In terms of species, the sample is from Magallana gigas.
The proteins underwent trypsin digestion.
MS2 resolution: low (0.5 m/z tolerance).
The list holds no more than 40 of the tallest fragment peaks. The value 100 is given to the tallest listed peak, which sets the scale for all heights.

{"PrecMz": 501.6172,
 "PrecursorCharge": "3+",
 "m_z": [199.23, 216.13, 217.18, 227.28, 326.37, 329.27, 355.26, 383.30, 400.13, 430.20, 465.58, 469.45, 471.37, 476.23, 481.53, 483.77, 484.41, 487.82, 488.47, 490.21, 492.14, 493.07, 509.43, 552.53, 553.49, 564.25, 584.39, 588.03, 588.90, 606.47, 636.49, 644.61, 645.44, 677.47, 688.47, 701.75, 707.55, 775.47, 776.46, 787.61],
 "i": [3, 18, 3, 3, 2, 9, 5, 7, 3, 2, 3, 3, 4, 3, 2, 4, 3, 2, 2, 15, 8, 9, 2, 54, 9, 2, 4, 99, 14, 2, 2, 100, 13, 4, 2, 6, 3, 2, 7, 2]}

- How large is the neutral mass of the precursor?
  With 1.00728 as the proton mass, (m/z − 1.00728) × 3 = 1501.830 Da.

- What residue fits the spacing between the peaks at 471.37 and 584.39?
  A residue mass of 113.08, that of leucine or isoleucine (L/I), matches the observed gap of 113.02.

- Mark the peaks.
  216.13 -> b2 | 329.27 -> b3 or b7-H2O²⁺ | 383.30 -> b4-NH3 | 400.13 -> b4 | 471.37 -> y4 | 552.53 -> y10²⁺ | 584.39 -> y5 | 588.03 -> y11²⁺ | 644.61 -> y12²⁺

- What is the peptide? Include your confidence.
  TNIASSTIMIPAKR
Assignment confidence: 99%

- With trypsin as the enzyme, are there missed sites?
  Cleavage was missed after K13, for a total of 1.

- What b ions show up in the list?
  b2 and b4.

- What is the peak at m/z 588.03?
  m/z 588.03 = y11²⁺; the last 11 residues (ASSTIMIPAKR), charge 2+.